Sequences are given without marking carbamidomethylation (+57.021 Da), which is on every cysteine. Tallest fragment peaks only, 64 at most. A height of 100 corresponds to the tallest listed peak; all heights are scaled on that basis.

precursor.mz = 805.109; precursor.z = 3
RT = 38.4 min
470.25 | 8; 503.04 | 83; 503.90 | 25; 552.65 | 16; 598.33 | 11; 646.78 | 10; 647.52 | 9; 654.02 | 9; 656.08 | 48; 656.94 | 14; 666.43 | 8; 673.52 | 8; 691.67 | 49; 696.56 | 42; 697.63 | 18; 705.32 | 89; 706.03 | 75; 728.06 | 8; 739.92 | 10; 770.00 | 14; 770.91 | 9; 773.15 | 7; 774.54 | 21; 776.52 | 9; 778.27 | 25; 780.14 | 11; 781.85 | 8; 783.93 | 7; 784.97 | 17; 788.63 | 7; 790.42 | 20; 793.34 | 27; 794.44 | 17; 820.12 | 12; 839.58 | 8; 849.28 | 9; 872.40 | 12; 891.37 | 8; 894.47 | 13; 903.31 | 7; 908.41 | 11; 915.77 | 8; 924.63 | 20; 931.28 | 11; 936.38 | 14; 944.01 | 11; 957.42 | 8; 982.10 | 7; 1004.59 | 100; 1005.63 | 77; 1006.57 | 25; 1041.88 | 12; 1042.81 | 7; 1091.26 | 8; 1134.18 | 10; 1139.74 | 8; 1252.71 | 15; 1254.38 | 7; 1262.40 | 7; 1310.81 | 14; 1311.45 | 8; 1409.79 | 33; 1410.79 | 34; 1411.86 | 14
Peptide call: AFLGTLLAHVDGDVPNGIIYLSK 0.90
PTMs: none | Elemental formula: C112H177N27O32 | Theoretical neutral mass: 2412.3053 Da | Cleavages seen: 9 of 22 | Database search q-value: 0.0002 | From protein: Glucose-6-phosphate isomerase (pgi, A0AAC9W4A1) | Position in protein: 360-382 | Stretches of unproven order: F2-L3, G4-H9, V10-G12, P15-N16, I18-S22
Labelled peaks:
470.25 | 8 none; 503.04 | 83 y9^2; 503.90 | 25 none; 552.65 | 16 none; 598.33 | 11 b12^2; 646.78 | 10 none; 647.52 | 9 none; 654.02 | 9 none; 656.08 | 48 b13^2; 656.94 | 14 none; 666.43 | 8 none; 673.52 | 8 none; 691.67 | 49 none; 696.56 | 42 none; 697.63 | 18 none; 705.32 | 89 b14^2; 706.03 | 75 none; 728.06 | 8 none; 739.92 | 10 none; 770.00 | 14 none; 770.91 | 9 none; 773.15 | 7 none; 774.54 | 21 none; 776.52 | 9 y7-NH3; 778.27 | 25 none; 780.14 | 11 none; 781.85 | 8 y22^3; 783.93 | 7 none; 784.97 | 17 none; 788.63 | 7 none; 790.42 | 20 none; 793.34 | 27 y7; 794.44 | 17 y7 13C; 820.12 | 12 none; 839.58 | 8 b17^2; 849.28 | 9 none; 872.40 | 12 none; 891.37 | 8 none; 894.47 | 13 none; 903.31 | 7 none; 908.41 | 11 none; 915.77 | 8 none; 924.63 | 20 b9; 931.28 | 11 none; 936.38 | 14 none; 944.01 | 11 none; 957.42 | 8 none; 982.10 | 7 none; 1004.59 | 100 y9; 1005.63 | 77 y9 13C; 1006.57 | 25 none; 1041.88 | 12 y20^2; 1042.81 | 7 none; 1091.26 | 8 none; 1134.18 | 10 b22^2; 1139.74 | 8 none; 1252.71 | 15 none; 1254.38 | 7 none; 1262.40 | 7 none; 1310.81 | 14 b13; 1311.45 | 8 none; 1409.79 | 33 b14; 1410.79 | 34 b14 13C; 1411.86 | 14 none

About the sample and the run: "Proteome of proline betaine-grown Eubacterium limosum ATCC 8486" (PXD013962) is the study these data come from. The sample was obtained from Eubacterium limosum. The sample: strain: ATCC 8486; material: cells; medium: defined medium with 50 mM proline betaine; treatment: growth substrate proline betaine. The sample was digested using trypsin. Note that the instrument was Orbitrap Fusion. Low-resolution MS/MS; allow 0.5 m/z on fragment masses.